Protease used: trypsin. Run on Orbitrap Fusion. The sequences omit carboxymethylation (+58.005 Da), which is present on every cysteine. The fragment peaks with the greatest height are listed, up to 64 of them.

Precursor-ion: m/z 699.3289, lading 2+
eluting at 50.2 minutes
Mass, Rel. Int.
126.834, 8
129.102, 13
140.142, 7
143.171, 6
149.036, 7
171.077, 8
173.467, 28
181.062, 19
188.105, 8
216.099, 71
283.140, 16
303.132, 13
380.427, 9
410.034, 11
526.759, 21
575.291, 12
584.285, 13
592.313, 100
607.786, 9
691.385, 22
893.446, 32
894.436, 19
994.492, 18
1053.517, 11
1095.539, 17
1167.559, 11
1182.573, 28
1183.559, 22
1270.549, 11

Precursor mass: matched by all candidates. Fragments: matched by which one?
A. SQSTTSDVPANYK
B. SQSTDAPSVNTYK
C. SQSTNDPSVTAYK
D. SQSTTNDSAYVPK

A, SQSTTSDVPANYK. The b and y ions that match come to 8 for A, 5 for B, 5 for C and 6 for D.

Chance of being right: 99%
Ion assignments: [(592.313, "y5"), (691.385, "y6 +V"), (893.446, "y8 +SD"), (994.492, "y9 +T"), (1095.539, "y10 +T"), (1182.573, "y11 +S"), (216.099, "b2 +SQ"), (303.132, "b3 +S"), (129.102, "y1-H2O"), (575.291, "y5-NH3"), (188.105, "a2"), (283.140, "internal-PAN")]